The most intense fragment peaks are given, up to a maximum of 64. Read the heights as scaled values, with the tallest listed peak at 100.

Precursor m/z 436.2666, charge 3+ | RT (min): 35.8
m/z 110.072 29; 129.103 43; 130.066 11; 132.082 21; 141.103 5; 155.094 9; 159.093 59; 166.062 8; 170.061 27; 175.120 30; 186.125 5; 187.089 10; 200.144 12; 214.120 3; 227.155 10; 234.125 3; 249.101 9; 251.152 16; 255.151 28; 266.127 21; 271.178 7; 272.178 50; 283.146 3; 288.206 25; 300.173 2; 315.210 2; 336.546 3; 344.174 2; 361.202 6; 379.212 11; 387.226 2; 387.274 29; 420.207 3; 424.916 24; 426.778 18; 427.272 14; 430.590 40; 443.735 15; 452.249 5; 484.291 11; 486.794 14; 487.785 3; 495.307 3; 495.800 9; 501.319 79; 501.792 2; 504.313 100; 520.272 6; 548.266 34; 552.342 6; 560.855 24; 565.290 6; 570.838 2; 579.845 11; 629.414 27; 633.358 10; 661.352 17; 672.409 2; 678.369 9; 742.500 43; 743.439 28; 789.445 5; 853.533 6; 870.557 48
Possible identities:
#1 WIHQLKNVIR, 99%
Chemical formula: C61H99N19O13; Calculated monoisotopic mass: 1305.7670 Da; Precursor error: +8.4 ppm; Cleavages seen: 9 of 9; Neutral mass: 1305.778 Da
Peak identities:
  110.072 immonium H
  159.093 immonium W
  175.120 y1
  186.125 internal NV-CO
  214.120 internal NV
  251.152 internal IH
  266.127 internal HQ
  271.178 y2-NH3
  272.178 a2
  288.206 y2
  300.173 b2
  315.210 y5^2
  336.546 y8^3
  379.212 internal IHQ
  387.274 y3
  427.272 y7-NH3^2
  430.590 precursor-NH3^3
  452.249 b7-NH3^2
  484.291 y4-NH3
  495.800 y8-NH3^2
  501.319 y4
  504.313 y8^2
  548.266 b4-NH3
  552.342 y9-NH3^2
  560.855 y9^2
  565.290 b4
  629.414 y5
  661.352 b5-NH3
  742.500 y6
  789.445 b6-NH3
  853.533 y7-NH3
  870.557 y7

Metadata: Sample species: Homo sapiens. Peptides were produced with trypsin as the protease. Fragment ions were generated by HCD.